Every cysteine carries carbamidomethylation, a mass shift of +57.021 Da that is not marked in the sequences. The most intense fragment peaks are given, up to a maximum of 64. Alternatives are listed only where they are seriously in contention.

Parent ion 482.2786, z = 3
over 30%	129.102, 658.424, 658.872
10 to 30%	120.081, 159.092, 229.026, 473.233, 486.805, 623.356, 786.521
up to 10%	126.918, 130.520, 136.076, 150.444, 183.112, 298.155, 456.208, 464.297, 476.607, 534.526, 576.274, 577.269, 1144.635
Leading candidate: KATGDWKGLRITV
ID confidence: secure, 99%
Modifications: none | Precursor mass error: -4.0 ppm | Matched intensity: 55% | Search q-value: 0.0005 | Source protein: Large ribosomal subunit protein uL11 (RPL12, P30050) | Protein positions: 48-60 | Organism: Homo sapiens | Stretches of unproven order: G4-D5, G8-V13
Marked peaks:
658.42: y6
786.52: y7
486.81: y8^2
1144.64: y10
623.36: y11^2
658.87: y12^2
473.23: b5
183.11: b2-NH3
456.21: b5-NH3
476.61: precursor-NH3^3
159.09: immonium W

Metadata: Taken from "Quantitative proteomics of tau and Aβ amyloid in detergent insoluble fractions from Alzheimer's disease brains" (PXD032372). The sample comes from Homo sapiens. For digestion, Lys-N was used. Which instrument and fragmentation? Orbitrap Eclipse and HCD.